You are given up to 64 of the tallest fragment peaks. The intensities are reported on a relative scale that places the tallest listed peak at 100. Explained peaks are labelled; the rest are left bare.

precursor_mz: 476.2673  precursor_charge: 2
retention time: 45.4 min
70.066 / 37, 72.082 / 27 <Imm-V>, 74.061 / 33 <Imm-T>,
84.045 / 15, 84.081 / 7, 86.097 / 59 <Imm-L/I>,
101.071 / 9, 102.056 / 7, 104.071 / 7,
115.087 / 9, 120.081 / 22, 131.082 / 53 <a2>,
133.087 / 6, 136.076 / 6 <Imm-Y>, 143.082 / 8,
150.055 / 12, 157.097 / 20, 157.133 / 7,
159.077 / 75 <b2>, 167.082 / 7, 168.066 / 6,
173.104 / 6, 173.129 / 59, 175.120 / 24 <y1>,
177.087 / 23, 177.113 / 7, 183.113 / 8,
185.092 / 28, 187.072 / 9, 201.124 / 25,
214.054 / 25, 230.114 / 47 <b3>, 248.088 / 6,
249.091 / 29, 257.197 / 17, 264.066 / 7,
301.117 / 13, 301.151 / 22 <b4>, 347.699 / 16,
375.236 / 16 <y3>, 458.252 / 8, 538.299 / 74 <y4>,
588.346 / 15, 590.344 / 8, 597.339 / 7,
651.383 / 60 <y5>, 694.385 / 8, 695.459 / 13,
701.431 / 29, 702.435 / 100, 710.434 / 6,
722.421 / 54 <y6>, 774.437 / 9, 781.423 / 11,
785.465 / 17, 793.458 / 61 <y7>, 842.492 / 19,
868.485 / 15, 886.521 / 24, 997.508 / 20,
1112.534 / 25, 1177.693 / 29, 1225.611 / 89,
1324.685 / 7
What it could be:
* SAAAIYTVR, probability 0.99
Chemical formula: C42H70N12O13
Monoisotopic mass: 950.5185 Da
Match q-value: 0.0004
Neutral mass: 950.520 Da

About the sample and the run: Species of origin: Homo sapiens. Sample conditions: extract: MHC class I immunoprecipitated peptides. Digestion enzyme: none used. Measurements were performed with orbitrap as the instrument.